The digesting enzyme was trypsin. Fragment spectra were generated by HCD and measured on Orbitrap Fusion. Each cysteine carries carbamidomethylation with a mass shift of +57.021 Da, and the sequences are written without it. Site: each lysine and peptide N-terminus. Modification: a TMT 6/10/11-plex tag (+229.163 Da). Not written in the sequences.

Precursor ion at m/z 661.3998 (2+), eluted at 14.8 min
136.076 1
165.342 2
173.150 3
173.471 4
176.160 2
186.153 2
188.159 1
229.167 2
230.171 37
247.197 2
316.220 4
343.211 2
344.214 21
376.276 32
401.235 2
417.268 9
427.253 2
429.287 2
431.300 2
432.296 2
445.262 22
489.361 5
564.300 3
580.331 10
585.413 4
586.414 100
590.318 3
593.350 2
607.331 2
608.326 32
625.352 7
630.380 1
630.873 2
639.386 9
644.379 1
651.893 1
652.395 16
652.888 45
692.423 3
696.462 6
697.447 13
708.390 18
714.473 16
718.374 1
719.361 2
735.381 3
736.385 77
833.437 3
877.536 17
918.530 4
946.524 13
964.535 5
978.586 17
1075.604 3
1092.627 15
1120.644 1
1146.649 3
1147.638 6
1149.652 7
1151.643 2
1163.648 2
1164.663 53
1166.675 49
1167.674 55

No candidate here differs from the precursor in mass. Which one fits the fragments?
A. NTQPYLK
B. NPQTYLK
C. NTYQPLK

C

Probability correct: 0.99
Assignments:
m/z 376.276: y1
m/z 489.361: y2
m/z 586.414: y3
m/z 714.473: y4
m/z 877.536: y5
m/z 978.586: y6
m/z 344.214: b1
m/z 445.262: b2
m/z 608.326: b3
m/z 736.385: b4
m/z 833.437: b5
m/z 946.524: b6
m/z 696.462: y4-H2O
m/z 697.447: y4-NH3
m/z 427.253: b2-H2O
m/z 590.318: b3-H2O
m/z 718.374: b4-H2O
m/z 719.361: b4-NH3
m/z 316.220: a1
m/z 417.268: a2
m/z 580.331: a3
m/z 708.390: a4
m/z 918.530: a6
m/z 652.395: p-H2O++
m/z 652.888: p-NH3++
m/z 136.076: Imm-Y
m/z 230.171: whole tag